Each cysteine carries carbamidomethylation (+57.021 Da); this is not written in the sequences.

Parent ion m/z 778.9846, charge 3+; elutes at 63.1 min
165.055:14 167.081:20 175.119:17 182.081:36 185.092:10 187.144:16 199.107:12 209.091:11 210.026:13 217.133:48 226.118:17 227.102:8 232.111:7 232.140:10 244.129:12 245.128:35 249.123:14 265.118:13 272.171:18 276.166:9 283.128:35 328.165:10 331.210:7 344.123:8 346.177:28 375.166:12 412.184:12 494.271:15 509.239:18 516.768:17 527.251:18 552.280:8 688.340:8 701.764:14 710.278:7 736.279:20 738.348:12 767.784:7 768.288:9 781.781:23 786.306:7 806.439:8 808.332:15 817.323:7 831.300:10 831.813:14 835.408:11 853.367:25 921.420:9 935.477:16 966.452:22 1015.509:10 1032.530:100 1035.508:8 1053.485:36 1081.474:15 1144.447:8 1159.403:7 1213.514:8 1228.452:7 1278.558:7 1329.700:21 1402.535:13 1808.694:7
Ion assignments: 182.081: y1, 283.128: y2, 527.251: y4, 244.129: b2, 1144.447: b10, 1402.535: b12, 701.764: b12²⁺, 781.781: b13²⁺, 1808.694: b15, 265.118: y2-H2O, 412.184: y3-H2O, 509.239: y4-H2O, 226.118: b2-H2O, 227.102: b2-NH3, 328.165: internal PFT-H2O, 346.177: internal PFT
Candidate peptides:
#1 DKSSEESHEDEECVFPFTY | 0.90
Elemental formula: C100H139N23O40S; Theoretical neutral mass: 2333.9270 Da; Mass error: +2.1 ppm; Share of listed intensity explained: 27%; Cleavages seen: 7 of 18; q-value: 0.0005; Taxon: Ovis aries; Measured neutral mass: 2333.932 Da; Order not fixed by the main ion series: D1-K2, S3-D10, V14-F15, P16-F17

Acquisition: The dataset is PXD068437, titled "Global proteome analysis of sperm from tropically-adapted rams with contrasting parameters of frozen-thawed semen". The biological material was derived from Ovis aries. Recorded for this sample: strain: hair sheep. The protease used was trypsin. For these measurements the instrument was Q Exactive Plus.